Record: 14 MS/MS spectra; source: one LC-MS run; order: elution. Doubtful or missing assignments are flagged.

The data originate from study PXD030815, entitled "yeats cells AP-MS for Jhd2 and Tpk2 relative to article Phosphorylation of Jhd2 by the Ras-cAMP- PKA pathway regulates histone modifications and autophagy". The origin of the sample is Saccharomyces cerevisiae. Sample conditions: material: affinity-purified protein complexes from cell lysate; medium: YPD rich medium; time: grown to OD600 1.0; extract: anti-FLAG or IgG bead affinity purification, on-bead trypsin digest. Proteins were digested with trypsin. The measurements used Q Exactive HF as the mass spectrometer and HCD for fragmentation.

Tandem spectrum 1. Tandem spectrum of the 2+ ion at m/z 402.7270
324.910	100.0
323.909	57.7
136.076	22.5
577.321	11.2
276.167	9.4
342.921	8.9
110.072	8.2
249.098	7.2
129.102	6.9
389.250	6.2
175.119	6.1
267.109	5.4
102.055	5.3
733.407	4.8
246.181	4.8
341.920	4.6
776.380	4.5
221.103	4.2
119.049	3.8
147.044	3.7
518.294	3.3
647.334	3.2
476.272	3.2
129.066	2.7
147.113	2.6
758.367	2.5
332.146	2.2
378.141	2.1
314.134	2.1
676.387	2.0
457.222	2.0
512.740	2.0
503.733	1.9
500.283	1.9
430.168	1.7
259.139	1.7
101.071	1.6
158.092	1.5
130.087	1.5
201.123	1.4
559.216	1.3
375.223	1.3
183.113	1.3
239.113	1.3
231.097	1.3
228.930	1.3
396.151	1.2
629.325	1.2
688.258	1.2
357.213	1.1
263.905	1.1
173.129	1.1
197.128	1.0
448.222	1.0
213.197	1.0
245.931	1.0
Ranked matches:
  AGVTTEVK (0.90)
Calculated mass: 803.4389 Da
Mass error: +0.7 ppm
Share of listed intensity explained: 14%
Backbone bonds with an ion: 7 of 7
Taxon: Saccharomyces cerevisiae
Precursor neutral mass: 803.439 Da
Residues the ladder does not order: none
Fragment matches:
a2: 101.07
imm. E: 102.06
b2: 129.07
y1-H2O: 129.10
y1-NH3: 130.09
y1: 147.11
y2: 246.18
y3-H2O: 357.21
y3: 375.22
y4: 476.27
y5: 577.32
y6: 676.39
y7: 733.41

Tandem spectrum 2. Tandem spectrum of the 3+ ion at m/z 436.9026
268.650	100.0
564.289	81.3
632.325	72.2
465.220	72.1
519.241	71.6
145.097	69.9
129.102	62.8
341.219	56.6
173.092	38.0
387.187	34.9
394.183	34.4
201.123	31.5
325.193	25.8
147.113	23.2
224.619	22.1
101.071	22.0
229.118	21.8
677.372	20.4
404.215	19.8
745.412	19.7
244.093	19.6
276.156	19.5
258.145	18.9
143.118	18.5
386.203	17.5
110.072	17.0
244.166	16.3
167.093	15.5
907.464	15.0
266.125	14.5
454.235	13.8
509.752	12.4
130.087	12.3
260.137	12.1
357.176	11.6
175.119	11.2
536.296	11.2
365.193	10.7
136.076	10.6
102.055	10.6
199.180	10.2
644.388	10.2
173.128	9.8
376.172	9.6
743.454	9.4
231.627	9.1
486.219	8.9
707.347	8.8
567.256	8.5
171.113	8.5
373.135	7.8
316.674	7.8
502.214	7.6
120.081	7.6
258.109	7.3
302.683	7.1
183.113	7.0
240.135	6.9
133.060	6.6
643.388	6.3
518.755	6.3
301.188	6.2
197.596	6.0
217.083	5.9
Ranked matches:
  (+57.02)-AQHAVILDQEK (0.55)
  AQH(+57.02)AVILDQEK (0.20)
Same sequence; the site is what is uncertain.
Precursor neutral mass: 1307.686 Da
Fragment matches for the first candidate:
a1: 101.07
imm. E: 102.06
imm. H: 110.07
y1-H2O: 129.10
y1-NH3: 130.09
AV-CO internal: 143.12
y1: 147.11
AV internal: 171.11
b3++: 197.60
LD-CO internal: 201.12
LD internal: 229.12
DQ internal: 244.09
QE internal: 258.11
y2-H2O: 258.15
QH internal: 266.13
y2: 276.16
LDQ internal: 357.18
DQE internal: 373.14
b3-H2O: 376.17
y3-H2O: 386.20
y3-NH3: 387.19
b3: 394.18
y3: 404.22
b4: 465.22
LDQE internal: 486.22
y4-NH3: 502.21
y4: 519.24
a5: 536.30
b5: 564.29
y5: 632.33
b6: 677.37
y6: 745.41

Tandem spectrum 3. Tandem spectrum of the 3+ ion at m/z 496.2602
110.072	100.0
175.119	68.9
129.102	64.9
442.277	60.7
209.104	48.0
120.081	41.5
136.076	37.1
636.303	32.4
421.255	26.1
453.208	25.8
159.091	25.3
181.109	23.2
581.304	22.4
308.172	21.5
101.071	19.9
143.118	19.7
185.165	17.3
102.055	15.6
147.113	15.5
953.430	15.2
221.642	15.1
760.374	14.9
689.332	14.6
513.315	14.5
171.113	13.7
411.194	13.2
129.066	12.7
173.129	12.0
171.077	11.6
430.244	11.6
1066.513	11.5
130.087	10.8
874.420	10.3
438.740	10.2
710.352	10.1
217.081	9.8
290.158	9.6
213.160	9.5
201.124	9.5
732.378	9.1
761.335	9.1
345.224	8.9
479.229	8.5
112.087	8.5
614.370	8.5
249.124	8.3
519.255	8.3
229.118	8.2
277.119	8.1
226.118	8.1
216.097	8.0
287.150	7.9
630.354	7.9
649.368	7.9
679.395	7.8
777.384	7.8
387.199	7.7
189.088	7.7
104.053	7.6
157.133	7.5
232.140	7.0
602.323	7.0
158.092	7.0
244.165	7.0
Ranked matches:
  HAVILDQEKYDR (0.99)
Calculated mass: 1485.7576 Da
Mass error: +0.8 ppm
Share of listed intensity explained: 44%
Backbone bonds with an ion: 9 of 11
Precursor neutral mass: 1485.759 Da
Residues the ladder does not order: H1-A2, Y10-D11
Fragment matches:
imm. Q: 101.07
imm. E: 102.06
imm. H: 110.07
imm. R-NH3: 112.09
imm. Y: 136.08
y1-NH3: 158.09
y1: 175.12
a2: 181.11
b2: 209.10
b3-H2O: 290.16
b3: 308.17
y6-NH3++: 411.19
b4: 421.26
y3: 453.21
y4: 581.30
b6: 649.37
y5: 710.35
y7: 953.43
y8: 1066.51

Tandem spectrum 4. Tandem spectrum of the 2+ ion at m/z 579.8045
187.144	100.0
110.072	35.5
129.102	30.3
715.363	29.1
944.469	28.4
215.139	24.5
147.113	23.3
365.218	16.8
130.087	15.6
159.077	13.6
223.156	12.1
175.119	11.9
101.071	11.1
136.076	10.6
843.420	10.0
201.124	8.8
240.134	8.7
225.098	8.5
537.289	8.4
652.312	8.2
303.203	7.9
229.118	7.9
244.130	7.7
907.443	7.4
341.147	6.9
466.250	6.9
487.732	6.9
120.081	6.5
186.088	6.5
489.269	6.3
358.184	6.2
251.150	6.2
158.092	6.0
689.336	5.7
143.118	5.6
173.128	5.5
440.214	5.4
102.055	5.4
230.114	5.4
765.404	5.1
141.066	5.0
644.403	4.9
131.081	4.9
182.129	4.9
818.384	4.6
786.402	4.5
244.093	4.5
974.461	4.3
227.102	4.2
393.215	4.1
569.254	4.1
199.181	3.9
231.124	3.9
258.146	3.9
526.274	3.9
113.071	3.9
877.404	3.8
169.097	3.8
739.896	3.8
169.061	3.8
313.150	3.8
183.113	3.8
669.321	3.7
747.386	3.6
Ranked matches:
  TITGAPENVEK (0.99)
Calculated mass: 1157.5928 Da
Mass error: +1.4 ppm
Share of listed intensity explained: 48%
Backbone bonds with an ion: 6 of 10
Taxon: Saccharomyces cerevisiae
Precursor neutral mass: 1157.594 Da
Residues the ladder does not order: T1-I2, P6-E7, N8-E10
Fragment matches:
imm. E: 102.06
y1-H2O: 129.10
y1-NH3: 130.09
y1: 147.11
a2: 187.14
b2: 215.14
TGA internal: 230.11
y2-H2O: 258.15
PEN internal: 341.15
y6++: 358.18
PENV internal: 440.21
y4: 489.27
PENVE internal: 569.25
y6: 715.36
y7: 786.40
y8: 843.42
y9: 944.47

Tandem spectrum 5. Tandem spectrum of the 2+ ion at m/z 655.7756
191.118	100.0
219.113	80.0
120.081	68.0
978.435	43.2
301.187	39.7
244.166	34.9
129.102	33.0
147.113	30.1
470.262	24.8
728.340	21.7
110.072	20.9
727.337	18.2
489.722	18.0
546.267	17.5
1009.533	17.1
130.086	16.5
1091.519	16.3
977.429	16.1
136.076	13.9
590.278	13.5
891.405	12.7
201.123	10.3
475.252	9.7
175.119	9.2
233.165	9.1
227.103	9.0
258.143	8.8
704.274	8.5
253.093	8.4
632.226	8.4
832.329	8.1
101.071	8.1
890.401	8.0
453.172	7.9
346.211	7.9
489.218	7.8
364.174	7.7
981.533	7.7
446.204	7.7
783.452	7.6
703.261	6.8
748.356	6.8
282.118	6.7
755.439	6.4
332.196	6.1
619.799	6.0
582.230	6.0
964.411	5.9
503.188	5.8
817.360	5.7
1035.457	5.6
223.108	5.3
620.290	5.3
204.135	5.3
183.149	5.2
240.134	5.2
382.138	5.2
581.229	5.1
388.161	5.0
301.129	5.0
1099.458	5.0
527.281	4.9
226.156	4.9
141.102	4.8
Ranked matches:
  NPSDNYQDMAR (0.40)
Precursor neutral mass: 1309.537 Da
Fragment matches:
imm. Q: 101.07
imm. Y: 136.08
y1: 175.12
y5: 620.29
y9: 1099.46

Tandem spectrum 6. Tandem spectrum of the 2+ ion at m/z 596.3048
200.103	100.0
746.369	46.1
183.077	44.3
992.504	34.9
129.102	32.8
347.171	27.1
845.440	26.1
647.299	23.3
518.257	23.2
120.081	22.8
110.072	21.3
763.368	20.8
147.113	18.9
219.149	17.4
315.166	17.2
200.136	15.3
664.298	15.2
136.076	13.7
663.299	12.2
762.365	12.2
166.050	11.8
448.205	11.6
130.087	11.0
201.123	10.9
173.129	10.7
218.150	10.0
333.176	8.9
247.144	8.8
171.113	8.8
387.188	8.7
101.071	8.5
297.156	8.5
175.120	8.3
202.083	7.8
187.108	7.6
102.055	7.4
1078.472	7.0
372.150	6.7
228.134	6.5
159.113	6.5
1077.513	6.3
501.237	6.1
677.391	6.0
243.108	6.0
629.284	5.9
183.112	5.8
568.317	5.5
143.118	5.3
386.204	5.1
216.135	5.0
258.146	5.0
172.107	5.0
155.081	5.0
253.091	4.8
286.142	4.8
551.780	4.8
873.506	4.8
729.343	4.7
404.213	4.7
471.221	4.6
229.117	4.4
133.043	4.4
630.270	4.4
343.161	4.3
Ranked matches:
  AQFVVENQEK (0.99)
Calculated mass: 1190.5932 Da
Mass error: +1.6 ppm
Share of listed intensity explained: 64%
Backbone bonds with an ion: 7 of 9
Taxon: Saccharomyces cerevisiae
Precursor neutral mass: 1190.595 Da
Residues the ladder does not order: A1-Q2, Q8-E9
Fragment matches:
imm. Q: 101.07
imm. E: 102.06
imm. F: 120.08
y1-H2O: 129.10
y1-NH3: 130.09
y1: 147.11
a2: 172.11
b2-NH3: 183.08
b2: 200.10
VE-CO internal: 201.12
FV-CO internal: 219.15
VE internal: 229.12
NQ internal: 243.11
FV internal: 247.14
y2-H2O: 258.15
VEN internal: 343.16
b3: 347.17
ENQ internal: 372.15
y3-H2O: 386.20
y3-NH3: 387.19
y3: 404.21
VENQ internal: 471.22
y4: 518.26
y9-H2O++: 551.78
y5-H2O: 629.28
y5-NH3: 630.27
y5: 647.30
y6-NH3: 729.34
y6: 746.37
y7: 845.44
y8: 992.50

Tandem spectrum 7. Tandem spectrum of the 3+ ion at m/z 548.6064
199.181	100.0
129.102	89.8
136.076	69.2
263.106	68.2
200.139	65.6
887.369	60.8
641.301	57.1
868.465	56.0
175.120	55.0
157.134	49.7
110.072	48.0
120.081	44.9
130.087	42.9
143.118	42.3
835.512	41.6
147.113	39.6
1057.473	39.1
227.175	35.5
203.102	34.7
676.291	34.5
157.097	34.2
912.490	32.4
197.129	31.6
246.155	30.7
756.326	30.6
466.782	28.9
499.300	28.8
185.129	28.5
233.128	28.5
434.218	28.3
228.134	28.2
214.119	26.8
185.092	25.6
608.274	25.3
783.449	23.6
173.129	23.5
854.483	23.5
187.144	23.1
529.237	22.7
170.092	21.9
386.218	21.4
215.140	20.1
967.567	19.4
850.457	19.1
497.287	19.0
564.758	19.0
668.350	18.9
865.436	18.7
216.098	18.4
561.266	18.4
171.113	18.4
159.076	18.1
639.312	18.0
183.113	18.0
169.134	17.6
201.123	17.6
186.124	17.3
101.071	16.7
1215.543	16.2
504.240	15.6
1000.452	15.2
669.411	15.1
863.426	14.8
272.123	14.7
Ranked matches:
  ILTTSAGIMDHEEAR (0.99)
Calculated mass: 1642.7985 Da
Mass error: -0.7 ppm
Share of listed intensity explained: 29%
Backbone bonds with an ion: 11 of 14
Precursor neutral mass: 1642.797 Da
Residues the ladder does not order: none
Fragment matches:
imm. H: 110.07
y1: 175.12
a2: 199.18
SAG internal: 216.10
b2: 227.18
y2: 246.16
y4: 504.24
y9++: 529.24
y10++: 564.76
y11++: 608.27
y5: 641.30
y6: 756.33
y7: 887.37
y8: 1000.45
y9: 1057.47
y11: 1215.54

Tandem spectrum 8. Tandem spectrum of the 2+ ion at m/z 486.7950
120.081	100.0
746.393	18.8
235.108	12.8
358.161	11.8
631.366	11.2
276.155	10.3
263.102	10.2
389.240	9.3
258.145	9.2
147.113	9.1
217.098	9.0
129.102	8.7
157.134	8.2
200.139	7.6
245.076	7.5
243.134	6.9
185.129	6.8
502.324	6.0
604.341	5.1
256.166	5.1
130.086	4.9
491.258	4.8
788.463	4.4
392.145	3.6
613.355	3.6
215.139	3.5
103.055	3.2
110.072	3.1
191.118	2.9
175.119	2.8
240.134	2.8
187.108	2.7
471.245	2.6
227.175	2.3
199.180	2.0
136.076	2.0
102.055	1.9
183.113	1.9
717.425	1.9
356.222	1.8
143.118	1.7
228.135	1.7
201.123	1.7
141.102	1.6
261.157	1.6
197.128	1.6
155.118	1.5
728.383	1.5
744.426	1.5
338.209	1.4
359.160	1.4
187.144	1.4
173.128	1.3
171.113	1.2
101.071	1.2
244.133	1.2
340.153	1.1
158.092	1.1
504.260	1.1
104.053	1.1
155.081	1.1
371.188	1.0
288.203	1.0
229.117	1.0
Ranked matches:
  AIAIIGTGTR (0.80)
Precursor neutral mass: 971.575 Da
Fragment matches:
a2: 157.13
y1-NH3: 158.09
y1: 175.12
b2: 185.13
b3: 256.17
y5: 491.26
y6: 604.34
y7: 717.43
y8: 788.46

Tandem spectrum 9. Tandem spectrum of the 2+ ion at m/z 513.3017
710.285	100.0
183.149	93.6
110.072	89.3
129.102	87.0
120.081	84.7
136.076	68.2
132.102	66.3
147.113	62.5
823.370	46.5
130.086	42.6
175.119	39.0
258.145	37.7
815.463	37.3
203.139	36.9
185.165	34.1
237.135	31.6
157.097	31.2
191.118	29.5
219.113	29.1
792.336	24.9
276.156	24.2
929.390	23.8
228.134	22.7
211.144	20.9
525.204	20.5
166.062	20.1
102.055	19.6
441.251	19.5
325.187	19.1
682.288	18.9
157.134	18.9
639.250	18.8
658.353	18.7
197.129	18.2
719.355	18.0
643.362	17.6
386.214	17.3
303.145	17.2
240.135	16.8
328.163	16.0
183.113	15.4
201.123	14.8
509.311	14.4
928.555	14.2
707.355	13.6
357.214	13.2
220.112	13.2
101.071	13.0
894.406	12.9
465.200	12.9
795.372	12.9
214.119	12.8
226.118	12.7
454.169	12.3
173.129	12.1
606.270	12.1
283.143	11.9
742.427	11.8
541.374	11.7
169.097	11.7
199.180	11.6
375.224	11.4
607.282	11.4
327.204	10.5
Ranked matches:
  PINVNIVEK (0.99)
Calculated mass: 1024.5917 Da
Mass error: -2.8 ppm
Share of listed intensity explained: 29%
Backbone bonds with an ion: 6 of 8
Precursor neutral mass: 1024.589 Da
Residues the ladder does not order: V4-I6
Fragment matches:
imm. E: 102.06
y1-H2O: 129.10
y1-NH3: 130.09
y1: 147.11
a2: 183.15
b2: 211.14
y2-H2O: 258.15
y2: 276.16
b3: 325.19
INV internal: 327.20
NVN internal: 328.16
y3-H2O: 357.21
y3: 375.22
y7: 815.46
y8: 928.56

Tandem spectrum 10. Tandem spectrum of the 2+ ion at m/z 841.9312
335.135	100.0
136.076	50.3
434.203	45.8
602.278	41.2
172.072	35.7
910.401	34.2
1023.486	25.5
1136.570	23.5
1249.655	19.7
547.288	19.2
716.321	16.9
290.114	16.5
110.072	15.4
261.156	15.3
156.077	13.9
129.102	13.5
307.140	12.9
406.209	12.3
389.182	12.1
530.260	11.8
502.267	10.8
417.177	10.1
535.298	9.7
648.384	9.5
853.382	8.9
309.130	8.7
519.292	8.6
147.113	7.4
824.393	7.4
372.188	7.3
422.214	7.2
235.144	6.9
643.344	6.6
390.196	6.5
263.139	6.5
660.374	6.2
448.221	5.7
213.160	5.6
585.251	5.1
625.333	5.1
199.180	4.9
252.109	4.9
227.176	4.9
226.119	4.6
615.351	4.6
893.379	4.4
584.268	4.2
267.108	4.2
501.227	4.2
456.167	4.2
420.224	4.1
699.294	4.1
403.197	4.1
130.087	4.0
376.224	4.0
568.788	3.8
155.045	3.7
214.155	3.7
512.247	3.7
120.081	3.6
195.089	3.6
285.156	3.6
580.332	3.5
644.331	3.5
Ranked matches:
  GNYVIIIGHNPDENK (0.99)
Calculated mass: 1681.8424 Da
Mass error: +3.2 ppm
Share of listed intensity explained: 83%
Backbone bonds with an ion: 12 of 14
Taxon: Saccharomyces cerevisiae
Precursor neutral mass: 1681.848 Da
Residues the ladder does not order: G1-N2, P11-D12
Fragment matches:
imm. H: 110.07
y1-H2O: 129.10
y1-NH3: 130.09
imm. Y: 136.08
y1: 147.11
b2-NH3: 155.05
b2: 172.07
GH internal: 195.09
II-CO internal: 199.18
VI internal: 213.16
II internal: 227.18
YV-CO internal: 235.14
HN internal: 252.11
y2: 261.16
YV internal: 263.14
a3: 307.14
GHN internal: 309.13
b3: 335.14
y3-H2O: 372.19
YVI internal: 376.22
y3: 390.20
a4: 406.21
b4-NH3: 417.18
IGHN internal: 422.21
b4: 434.20
y9++: 512.25
a5: 519.29
b5-NH3: 530.26
b5: 547.29
y10++: 568.79
y5-H2O: 584.27
y5-NH3: 585.25
y5: 602.28
y11++: 625.33
b6-NH3: 643.34
b6: 660.37
y6-NH3: 699.29
y6: 716.32
y7: 853.38
y8-NH3: 893.38
y8: 910.40
y9: 1023.49
y10: 1136.57
y11: 1249.66

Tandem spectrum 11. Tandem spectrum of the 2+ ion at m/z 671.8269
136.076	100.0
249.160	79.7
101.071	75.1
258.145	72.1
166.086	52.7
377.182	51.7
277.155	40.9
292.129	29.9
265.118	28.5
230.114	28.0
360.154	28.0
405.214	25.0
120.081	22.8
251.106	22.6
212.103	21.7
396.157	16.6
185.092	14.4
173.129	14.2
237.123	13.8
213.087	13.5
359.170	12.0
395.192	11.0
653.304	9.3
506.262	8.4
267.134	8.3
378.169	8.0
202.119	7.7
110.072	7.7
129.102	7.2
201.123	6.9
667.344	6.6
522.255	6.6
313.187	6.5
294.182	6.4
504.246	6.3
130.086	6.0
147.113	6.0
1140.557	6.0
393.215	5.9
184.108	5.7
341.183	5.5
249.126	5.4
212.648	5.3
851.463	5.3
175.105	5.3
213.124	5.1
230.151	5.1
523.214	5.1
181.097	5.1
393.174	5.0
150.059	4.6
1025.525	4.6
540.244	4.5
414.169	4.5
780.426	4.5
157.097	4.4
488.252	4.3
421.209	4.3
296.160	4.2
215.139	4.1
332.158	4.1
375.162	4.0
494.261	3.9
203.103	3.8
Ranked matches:
  TTDSSALTYDRL (0.70)
Precursor neutral mass: 1341.639 Da
Fragment matches:
imm. Y: 136.08
b2-H2O: 185.09
b2: 203.10
y5: 667.34
y6: 780.43
y7: 851.46
y9: 1025.53
y10: 1140.56

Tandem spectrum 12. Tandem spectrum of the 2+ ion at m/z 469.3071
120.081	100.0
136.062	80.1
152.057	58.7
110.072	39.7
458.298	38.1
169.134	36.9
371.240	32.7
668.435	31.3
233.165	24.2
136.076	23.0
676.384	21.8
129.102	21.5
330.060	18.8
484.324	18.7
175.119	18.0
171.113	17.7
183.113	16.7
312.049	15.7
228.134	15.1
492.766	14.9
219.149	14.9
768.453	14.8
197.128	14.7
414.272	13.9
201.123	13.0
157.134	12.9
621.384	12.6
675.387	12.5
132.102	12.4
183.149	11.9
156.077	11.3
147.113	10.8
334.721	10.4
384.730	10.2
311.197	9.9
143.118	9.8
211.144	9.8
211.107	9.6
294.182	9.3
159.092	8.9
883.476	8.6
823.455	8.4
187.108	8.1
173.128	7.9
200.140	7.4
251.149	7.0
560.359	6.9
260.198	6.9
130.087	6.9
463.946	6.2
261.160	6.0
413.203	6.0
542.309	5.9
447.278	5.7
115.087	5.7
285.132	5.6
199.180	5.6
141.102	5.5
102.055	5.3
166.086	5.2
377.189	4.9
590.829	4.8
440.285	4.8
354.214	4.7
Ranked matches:
  LGVPLPTLK (0.85)
Calculated mass: 936.6008 Da
Mass error: -1.2 ppm
Share of listed intensity explained: 15%
Backbone bonds with an ion: 5 of 8
Taxon: Saccharomyces cerevisiae
Precursor neutral mass: 936.600 Da
Residues the ladder does not order: L1-G2, P4-L5, P6-T7
Fragment matches:
y1-H2O: 129.10
y1-NH3: 130.09
a2: 143.12
y1: 147.11
b2: 171.11
y2: 260.20
y6++: 334.72
y4-H2O: 440.29
y4: 458.30
y6: 668.44

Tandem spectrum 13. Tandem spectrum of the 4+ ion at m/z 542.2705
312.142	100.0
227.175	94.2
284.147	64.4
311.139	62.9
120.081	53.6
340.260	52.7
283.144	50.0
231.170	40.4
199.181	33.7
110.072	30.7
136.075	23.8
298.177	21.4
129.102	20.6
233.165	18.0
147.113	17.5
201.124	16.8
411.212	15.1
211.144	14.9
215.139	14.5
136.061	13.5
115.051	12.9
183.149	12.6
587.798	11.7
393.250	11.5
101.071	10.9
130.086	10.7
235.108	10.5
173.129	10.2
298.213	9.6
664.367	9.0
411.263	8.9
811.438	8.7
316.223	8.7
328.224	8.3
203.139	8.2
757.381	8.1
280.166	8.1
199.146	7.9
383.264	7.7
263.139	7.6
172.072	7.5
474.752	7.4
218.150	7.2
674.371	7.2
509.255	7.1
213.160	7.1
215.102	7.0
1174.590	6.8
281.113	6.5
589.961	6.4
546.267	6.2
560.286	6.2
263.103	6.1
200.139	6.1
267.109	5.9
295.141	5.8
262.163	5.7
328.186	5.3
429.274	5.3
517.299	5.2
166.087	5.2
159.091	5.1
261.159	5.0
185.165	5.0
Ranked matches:
  NGNIIEHDVPEHFFGELAK (0.99)
Calculated mass: 2165.0542 Da
Mass error: -0.6 ppm
Share of listed intensity explained: 21%
Backbone bonds with an ion: 10 of 18
Taxon: Saccharomyces cerevisiae
Precursor neutral mass: 2165.053 Da
Residues the ladder does not order: N1-G2, N3-I4, I5-E6, H7-V9, P10-E11, G15-L17
Fragment matches:
imm. H: 110.07
imm. F: 120.08
y1-H2O: 129.10
y1-NH3: 130.09
y1: 147.11
b2: 172.07
y2-H2O: 200.14
y2-NH3: 201.12
y2: 218.15
y8++: 474.75
y13+++: 509.26
y5: 517.30
y10++: 587.80
y15+++: 589.96
y6: 664.37
y7: 811.44
y10: 1174.59

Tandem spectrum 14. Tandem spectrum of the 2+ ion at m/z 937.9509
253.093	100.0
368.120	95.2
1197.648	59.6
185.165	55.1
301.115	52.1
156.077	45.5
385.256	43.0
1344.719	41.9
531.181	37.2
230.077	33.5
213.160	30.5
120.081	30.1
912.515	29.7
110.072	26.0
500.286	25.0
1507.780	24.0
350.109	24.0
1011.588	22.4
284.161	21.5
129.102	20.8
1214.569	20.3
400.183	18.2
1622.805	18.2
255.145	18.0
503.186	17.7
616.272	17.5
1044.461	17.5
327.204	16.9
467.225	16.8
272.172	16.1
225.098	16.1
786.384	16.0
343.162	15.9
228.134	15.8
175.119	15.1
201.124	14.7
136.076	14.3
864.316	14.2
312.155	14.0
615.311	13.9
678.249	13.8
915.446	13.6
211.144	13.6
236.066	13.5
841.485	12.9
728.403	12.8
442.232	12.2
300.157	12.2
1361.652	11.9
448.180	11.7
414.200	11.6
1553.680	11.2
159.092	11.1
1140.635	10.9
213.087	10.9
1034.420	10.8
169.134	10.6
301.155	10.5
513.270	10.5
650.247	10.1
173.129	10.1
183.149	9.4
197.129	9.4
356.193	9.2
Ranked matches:
  DHDYFGEVALLN(+0.98)DLPR (0.99)
Calculated mass: 1873.8846 Da
Mass error: +1.4 ppm
Share of listed intensity explained: 55%
Backbone bonds with an ion: 13 of 15
Taxon: Saccharomyces cerevisiae
Precursor neutral mass: 1873.887 Da
Residues the ladder does not order: D1-H2
Fragment matches:
imm. H: 110.07
imm. F: 120.08
imm. Y: 136.08
y1: 175.12
LP-CO internal: 183.15
LP internal: 211.14
a2: 225.10
b2: 253.09
y2-NH3: 255.15
y2: 272.17
EVA internal: 300.16
b3-H2O: 350.11
b3: 368.12
y3: 385.26
y4: 500.29
a4: 503.19
b4: 531.18
y5: 615.31
b5: 678.25
y7: 841.49
b7: 864.32
y8: 912.52
y9: 1011.59
b9: 1034.42
y10: 1140.64
y11: 1197.65
y12: 1344.72
y13: 1507.78
y14: 1622.81